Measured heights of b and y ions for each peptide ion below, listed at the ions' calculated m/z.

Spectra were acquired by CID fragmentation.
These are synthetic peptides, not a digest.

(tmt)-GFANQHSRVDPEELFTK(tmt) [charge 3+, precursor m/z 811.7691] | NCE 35
376.276 (I=2.0) <y1>
477.323 (I=3.0) <y2>
564.299 (I=2.0) <b8++>
613.833 (I=1.0) <b9++>
624.392 (I=2.0) <y3>
653.858 (I=1.0) <y9++>
671.347 (I=100.0) <b10++>
737.476 (I=2.0) <y4>
747.399 (I=2.0) <b5>
775.425 (I=1.0) <y11++>
784.394 (I=3.0) <b12++>
848.916 (I=2.0) <b13++>
866.518 (I=2.0) <y5>
884.458 (I=1.0) <b6>
905.458 (I=2.0) <b14++>
1029.516 (I=1.0) <b16++>
1092.614 (I=35.0) <y7>
1341.686 (I=2.0) <b10>

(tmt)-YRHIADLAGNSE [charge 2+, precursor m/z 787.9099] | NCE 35
393.234 (I=3.0) <b1>
406.157 (I=1.0) <y4>
477.194 (I=2.0) <y5>
493.274 (I=100.0) <b6++>
549.335 (I=6.0) <b2>
549.817 (I=27.0) <b7++>
585.335 (I=32.0) <b8++>
590.278 (I=16.0) <y6>
591.797 (I=3.0) <y11++>
613.846 (I=11.0) <b9++>
670.867 (I=36.0) <b10++>
686.394 (I=5.0) <b3>
705.305 (I=45.0) <y7>
714.383 (I=75.0) <b11++>
776.342 (I=17.0) <y8>
799.478 (I=31.0) <b4>
870.515 (I=28.0) <b5>
889.426 (I=2.0) <y9>
985.542 (I=61.0) <b6>
1026.485 (I=6.0) <y10>
1098.626 (I=7.0) <b7>
1169.663 (I=6.0) <b8>
1182.586 (I=4.0) <y11>
1226.684 (I=4.0) <b9>
1340.727 (I=1.0) <b10>

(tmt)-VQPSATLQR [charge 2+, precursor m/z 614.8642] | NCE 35
175.119 (I=8.0) <y1>
259.158 (I=2.0) <y4++>
303.178 (I=9.0) <y2>
329.239 (I=52.0) <b1>
386.719 (I=3.0) <y7++>
416.262 (I=6.0) <y3>
450.749 (I=1.0) <y8++>
457.297 (I=76.0) <b2>
517.309 (I=7.0) <y4>
554.350 (I=5.0) <b3>
588.346 (I=12.0) <y5>
641.382 (I=7.0) <b4>
675.378 (I=4.0) <y6>
712.419 (I=21.0) <b5>
772.431 (I=100.0) <y7>
813.467 (I=45.0) <b6>
900.490 (I=69.0) <y8>
926.551 (I=39.0) <b7>
1054.609 (I=47.0) <b8>

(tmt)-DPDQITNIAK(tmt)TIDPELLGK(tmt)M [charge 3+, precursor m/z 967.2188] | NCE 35
345.197 (I=9.0) <b1>
507.316 (I=2.0) <y2>
557.277 (I=17.0) <b3>
564.338 (I=6.0) <y3>
677.422 (I=4.0) <y4>
685.335 (I=4.0) <b4>
777.948 (I=10.0) <b10++>
790.506 (I=7.0) <y5>
798.419 (I=4.0) <b5>
828.472 (I=12.0) <b11++>
852.013 (I=3.0) <y11++>
885.014 (I=11.0) <b12++>
887.531 (I=2.0) <y12++>
899.467 (I=2.0) <b6>
919.548 (I=2.0) <y6>
942.528 (I=86.0) <b13++>
1001.095 (I=1.0) <y14++>
1013.510 (I=3.0) <b7>
1016.601 (I=100.0) <y7>
1051.618 (I=5.0) <y15++>
1055.575 (I=2.0) <b15++>
1108.160 (I=2.0) <y16++>
1112.117 (I=3.0) <b16++>
1126.594 (I=4.0) <b8>
1131.628 (I=9.0) <y8>
1168.659 (I=4.0) <b17++>
1172.190 (I=16.0) <y17++>
1197.631 (I=4.0) <b9>
1244.712 (I=3.0) <y9>
1278.230 (I=22.0) <y19++>
1345.760 (I=5.0) <y10>
1884.048 (I=1.0) <b13>

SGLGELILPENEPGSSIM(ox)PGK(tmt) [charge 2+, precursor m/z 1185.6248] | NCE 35
376.276 (I=6.0) <y1>
433.297 (I=5.0) <y2>
444.209 (I=1.0) <b5>
530.350 (I=15.0) <y3>
557.293 (I=7.0) <b6>
624.329 (I=1.0) <y10++>
670.377 (I=13.0) <b7>
677.385 (I=6.0) <y4>
681.350 (I=1.0) <y11++>
783.461 (I=24.0) <b8>
790.469 (I=2.0) <y5>
794.398 (I=5.0) <y13++>
850.940 (I=8.0) <y14++>
877.501 (I=4.0) <y6>
880.514 (I=2.0) <b9>
907.482 (I=4.0) <y15++>
964.534 (I=6.0) <y7>
1009.556 (I=3.0) <b10>
1021.555 (I=2.0) <y8>
1028.545 (I=2.0) <y17++>
1057.056 (I=2.0) <y18++>
1113.598 (I=2.0) <y19++>
1118.608 (I=35.0) <y9>
1123.599 (I=4.0) <b11>
1142.109 (I=5.0) <y20++>
1247.650 (I=4.0) <y10>
1252.642 (I=11.0) <b12>
1361.693 (I=6.0) <y11>
1490.736 (I=2.0) <y12>
1493.748 (I=1.0) <b15>
1587.789 (I=100.0) <y13>
1693.864 (I=1.0) <b17>
1700.873 (I=19.0) <y14>
1813.957 (I=3.0) <y15>
1840.900 (I=6.0) <b18>
1937.953 (I=3.0) <b19>
1994.974 (I=2.0) <b20>

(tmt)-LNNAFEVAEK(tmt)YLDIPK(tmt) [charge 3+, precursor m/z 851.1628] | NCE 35
343.254 (I=2.0) <b1>
376.276 (I=13.0) <y1>
457.297 (I=3.0) <b2>
473.328 (I=25.0) <y2>
489.297 (I=1.0) <y6++>
571.340 (I=3.0) <b3>
586.413 (I=23.0) <y3>
642.377 (I=3.0) <b4>
667.926 (I=9.0) <y7++>
701.440 (I=5.0) <y4>
732.447 (I=3.0) <y8++>
767.966 (I=6.0) <y9++>
787.951 (I=13.0) <b10++>
789.446 (I=5.0) <b5>
814.524 (I=6.0) <y5>
817.500 (I=7.0) <y10++>
869.482 (I=9.0) <b11++>
882.021 (I=2.0) <y11++>
918.488 (I=6.0) <b6>
926.024 (I=11.0) <b12++>
955.556 (I=3.0) <y12++>
977.587 (I=4.0) <y6>
983.538 (I=100.0) <b13++>
991.074 (I=1.0) <y13++>
1017.557 (I=5.0) <b7>
1040.080 (I=23.0) <b14++>
1048.096 (I=2.0) <y14++>
1088.594 (I=4.0) <b8>
1105.117 (I=6.0) <y15++>
1217.636 (I=5.0) <b9>

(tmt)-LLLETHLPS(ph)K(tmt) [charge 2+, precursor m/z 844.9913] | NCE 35
343.254 (I=7.0) <b1>
376.276 (I=38.0) <y1>
456.338 (I=4.0) <b2>
468.789 (I=2.0) <b6++>
525.331 (I=2.0) <b7++>
543.274 (I=7.0) <y2>
569.422 (I=4.0) <b3>
573.858 (I=2.0) <b8++>
617.326 (I=10.0) <y8++>
640.327 (I=6.0) <y3>
657.357 (I=100.0) <b9++>
673.868 (I=5.0) <y9++>
698.465 (I=16.0) <b4>
753.411 (I=4.0) <y4>
799.513 (I=12.0) <b5>
936.572 (I=7.0) <b6>
991.518 (I=4.0) <y6>
1049.656 (I=21.0) <b7>
1146.708 (I=1.0) <b8>
1233.644 (I=2.0) <y8>
1313.707 (I=4.0) <b9>
1346.728 (I=2.0) <y9>

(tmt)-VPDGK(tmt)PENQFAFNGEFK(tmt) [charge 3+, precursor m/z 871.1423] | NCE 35
329.239 (I=19.0) <b1>
376.276 (I=5.0) <y1>
478.302 (I=5.0) <b5++>
523.344 (I=12.0) <y2>
541.318 (I=30.0) <b3>
591.350 (I=7.0) <b7++>
648.372 (I=4.0) <b8++>
652.387 (I=3.0) <y3>
709.408 (I=11.0) <y4>
712.401 (I=7.0) <b9++>
785.935 (I=12.0) <b10++>
821.454 (I=13.0) <b11++>
823.451 (I=12.0) <y5>
828.915 (I=2.0) <y12++>
894.988 (I=4.0) <b12++>
952.009 (I=10.0) <b13++>
955.598 (I=4.0) <b5>
970.520 (I=12.0) <y6>
980.520 (I=3.0) <b14++>
1007.544 (I=1.0) <y13++>
1036.054 (I=82.0) <y14++>
1041.557 (I=10.0) <y7>
1045.041 (I=6.0) <b15++>
1093.568 (I=2.0) <y15++>
1118.576 (I=5.0) <b16++>
1142.094 (I=100.0) <y16++>
1188.625 (I=5.0) <y8>
1316.684 (I=2.0) <y9>
1430.727 (I=3.0) <y10>
1656.822 (I=7.0) <y12>

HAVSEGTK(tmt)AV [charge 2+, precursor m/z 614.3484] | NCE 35
209.103 (I=34.0) <b2>
262.627 (I=2.0) <b5++>
291.138 (I=5.0) <b6++>
308.172 (I=20.0) <b3>
395.204 (I=5.0) <b4>
460.766 (I=1.0) <y7++>
510.300 (I=5.0) <y8++>
520.290 (I=100.0) <b8++>
524.246 (I=21.0) <b5>
545.819 (I=5.0) <y9++>
546.381 (I=17.0) <y3>
555.809 (I=80.0) <b9++>
581.268 (I=18.0) <b6>
647.429 (I=13.0) <y4>
682.315 (I=4.0) <b7>
704.450 (I=52.0) <y5>
833.493 (I=22.0) <y6>
920.525 (I=86.0) <y7>
1019.593 (I=69.0) <y8>
1090.631 (I=10.0) <y9>